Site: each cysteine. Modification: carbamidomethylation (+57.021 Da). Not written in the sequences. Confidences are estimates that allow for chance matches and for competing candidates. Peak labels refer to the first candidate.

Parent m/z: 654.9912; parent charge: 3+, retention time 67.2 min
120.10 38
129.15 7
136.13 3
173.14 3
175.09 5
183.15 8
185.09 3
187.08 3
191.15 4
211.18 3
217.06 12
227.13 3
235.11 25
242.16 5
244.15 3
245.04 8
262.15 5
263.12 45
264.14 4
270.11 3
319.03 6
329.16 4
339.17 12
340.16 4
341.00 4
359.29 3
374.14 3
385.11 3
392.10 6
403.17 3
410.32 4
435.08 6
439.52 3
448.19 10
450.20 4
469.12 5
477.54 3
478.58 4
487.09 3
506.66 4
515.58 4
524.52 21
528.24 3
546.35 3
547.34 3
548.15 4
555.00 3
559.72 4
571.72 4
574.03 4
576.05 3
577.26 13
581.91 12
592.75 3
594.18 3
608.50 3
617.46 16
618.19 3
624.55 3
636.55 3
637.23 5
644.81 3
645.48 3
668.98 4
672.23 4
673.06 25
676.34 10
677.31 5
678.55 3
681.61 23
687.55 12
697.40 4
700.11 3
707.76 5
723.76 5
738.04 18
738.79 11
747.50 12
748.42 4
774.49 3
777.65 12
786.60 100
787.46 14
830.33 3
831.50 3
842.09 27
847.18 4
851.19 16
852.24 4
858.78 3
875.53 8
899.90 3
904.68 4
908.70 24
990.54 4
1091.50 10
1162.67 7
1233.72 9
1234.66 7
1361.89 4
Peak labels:
m/z 120.10: imm F
m/z 175.09: y1
m/z 235.11: a2
m/z 263.12: b2
m/z 339.17: y5²⁺
m/z 392.10: b3
m/z 448.19: y3
m/z 546.35: y9²⁺
m/z 577.26: y4
m/z 581.91: y10²⁺
m/z 617.46: y11²⁺
m/z 676.34: y5
m/z 677.31: y5+i
m/z 681.61: y12²⁺
m/z 738.04: y13²⁺
m/z 747.50: y6
m/z 748.42: y6+i
m/z 777.65: y14-H2O²⁺
m/z 786.60: y14²⁺
m/z 842.09: y15-H2O²⁺
m/z 851.19: y15²⁺
m/z 875.53: y7
m/z 908.70: y16²⁺
m/z 990.54: y8
m/z 1091.50: y9
m/z 1162.67: y10
m/z 1233.72: y11
m/z 1234.66: y11+i
Best hit: FDEPLQAATDKAVESWR, high
PTMs: none; Elemental formula: C87H131N23O29; Theoretical neutral mass: 1961.9483 Da; Precursor error: +1.8 ppm; Intensity explained: 58%; Bonds covered: 15 of 16; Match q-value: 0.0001; From protein: Transaldolase (tal, A0AAX3WE21); Protein's organism: Methylorubrum extorquens; Order not fixed by the main ion series: S15-W16

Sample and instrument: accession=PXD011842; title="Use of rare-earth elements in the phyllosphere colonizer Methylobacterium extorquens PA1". Sample source (organism): Methylorubrum extorquens PA1. Experimental condition: strain: PA1; material: bacterial cells. The peptides result from digestion with trypsin. Spectra were recorded on Orbitrap Fusion using HCD fragmentation. Fragments were measured at unit resolution, so match them within 0.5 m/z.